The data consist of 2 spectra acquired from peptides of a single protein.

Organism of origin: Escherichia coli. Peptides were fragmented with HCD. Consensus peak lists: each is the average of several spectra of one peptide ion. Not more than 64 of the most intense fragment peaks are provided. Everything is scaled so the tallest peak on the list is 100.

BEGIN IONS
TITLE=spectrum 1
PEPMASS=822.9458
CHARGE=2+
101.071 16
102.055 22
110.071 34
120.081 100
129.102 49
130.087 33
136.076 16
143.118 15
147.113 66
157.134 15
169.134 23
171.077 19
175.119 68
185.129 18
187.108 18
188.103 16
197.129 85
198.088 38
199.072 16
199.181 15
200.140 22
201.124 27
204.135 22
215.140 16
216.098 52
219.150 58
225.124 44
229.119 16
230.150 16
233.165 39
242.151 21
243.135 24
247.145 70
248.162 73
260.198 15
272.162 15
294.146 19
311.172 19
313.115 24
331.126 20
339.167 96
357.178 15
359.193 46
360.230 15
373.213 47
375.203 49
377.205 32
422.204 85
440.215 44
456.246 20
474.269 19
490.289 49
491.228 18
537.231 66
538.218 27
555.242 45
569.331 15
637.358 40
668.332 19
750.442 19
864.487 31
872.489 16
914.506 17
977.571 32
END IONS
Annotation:
120.081	Imm-F
339.167	b3
197.129	a2
422.204	b4-H2O
248.162	y2
537.231	b5-H2O
147.113	y1
216.098	NT internal
129.102	y1-H2O
490.289	y4
375.203	NLF internal
359.193	y3-H2O
555.242	b5
225.124	b2
440.215	b4
637.358	y5
198.088	NT-H2O internal
130.087	y1-NH3
377.205	y3
977.571	y8
864.487	y7
538.218	b5-NH3
201.124	DI-CO internal
313.115	NTD-H2O internal
243.135	LE internal
102.055	Imm-E
456.246	DIIN internal
331.126	NTD internal
750.442	y6
668.332	b6
311.172	a3
215.140	LE-CO internal
188.103	NT-CO internal
229.119	DI internal
230.150	y2-H2O
Proposed sequence: Q[-17.0265]LNTDIINLFLETK
Confidence in the match: very strong

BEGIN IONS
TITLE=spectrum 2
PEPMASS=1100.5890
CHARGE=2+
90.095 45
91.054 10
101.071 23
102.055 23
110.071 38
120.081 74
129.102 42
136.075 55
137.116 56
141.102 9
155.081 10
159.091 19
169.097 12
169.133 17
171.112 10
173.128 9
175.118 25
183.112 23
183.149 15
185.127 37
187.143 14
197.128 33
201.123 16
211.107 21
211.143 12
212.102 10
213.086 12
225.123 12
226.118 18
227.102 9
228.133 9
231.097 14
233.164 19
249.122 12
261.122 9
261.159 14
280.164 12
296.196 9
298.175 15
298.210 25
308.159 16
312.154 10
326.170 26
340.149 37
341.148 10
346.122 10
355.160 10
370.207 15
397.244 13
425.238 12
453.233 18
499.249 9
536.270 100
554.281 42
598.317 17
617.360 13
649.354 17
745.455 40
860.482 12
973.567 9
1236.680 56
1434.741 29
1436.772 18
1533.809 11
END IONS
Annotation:
536.270	b5-H2O
554.281	b5
745.455	y6
340.149	b3
1434.741	y13
175.118	y1
102.055	Imm-E
183.112	a2
211.107	b2
453.233	b4
649.354	b6-H2O
617.360	y5
425.238	a4
860.482	y7
1533.809	y14
341.148	b3 13C
312.154	a3
973.567	y8
Proposed sequence: Q[-17.0265]VELTLVGSSTELDKSLIER
Confidence in the match: very strong

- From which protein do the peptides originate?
  Chemotaxis protein CheA (cheA, P07363).

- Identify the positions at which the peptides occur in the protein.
  QLNTDIINLFLETK (82-95), QVELTLVGSSTELDKSLIER (350-369).

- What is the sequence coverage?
  5% of the sequence (34 out of 654 residues).